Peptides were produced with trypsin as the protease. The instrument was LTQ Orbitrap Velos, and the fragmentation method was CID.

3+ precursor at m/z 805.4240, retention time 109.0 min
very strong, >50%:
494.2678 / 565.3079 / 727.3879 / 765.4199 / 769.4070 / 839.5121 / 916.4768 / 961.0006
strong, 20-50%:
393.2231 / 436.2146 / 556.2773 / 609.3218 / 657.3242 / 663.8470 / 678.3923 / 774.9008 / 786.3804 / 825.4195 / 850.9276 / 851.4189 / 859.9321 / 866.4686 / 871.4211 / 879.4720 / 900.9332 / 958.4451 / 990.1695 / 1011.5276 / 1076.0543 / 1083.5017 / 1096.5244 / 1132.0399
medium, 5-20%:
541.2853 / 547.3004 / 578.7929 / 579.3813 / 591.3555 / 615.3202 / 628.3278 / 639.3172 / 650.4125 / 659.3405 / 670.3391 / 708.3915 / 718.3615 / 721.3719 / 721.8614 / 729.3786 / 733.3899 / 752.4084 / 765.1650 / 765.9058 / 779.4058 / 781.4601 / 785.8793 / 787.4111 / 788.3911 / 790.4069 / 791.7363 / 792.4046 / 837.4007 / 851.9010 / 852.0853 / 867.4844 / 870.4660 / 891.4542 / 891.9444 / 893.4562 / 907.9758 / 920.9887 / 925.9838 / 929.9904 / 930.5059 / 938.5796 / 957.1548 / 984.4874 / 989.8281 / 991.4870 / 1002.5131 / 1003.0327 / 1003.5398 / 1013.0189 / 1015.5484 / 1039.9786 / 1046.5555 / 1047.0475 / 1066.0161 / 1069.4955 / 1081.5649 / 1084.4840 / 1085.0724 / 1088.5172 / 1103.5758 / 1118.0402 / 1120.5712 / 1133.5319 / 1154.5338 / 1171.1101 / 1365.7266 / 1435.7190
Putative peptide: ICPIETPEGPN[+0.9840]IGLITSLATFAR [80%]
Neutral mass: 2413.250 Da
Peaks accounted for: {"393.22": "y3", "494.27": "y4", "547.30": "y5-H2O", "556.28": "b5", "565.31": "y5", "639.32": "b6-H2O", "657.32": "b6", "678.39": "y6", "733.39": "y21+++", "765.42": "y7", "866.47": "y8", "870.47": "y17-H2O++", "879.47": "y17++", "920.99": "y18-H2O++", "929.99": "y18++", "1435.72": "b14"}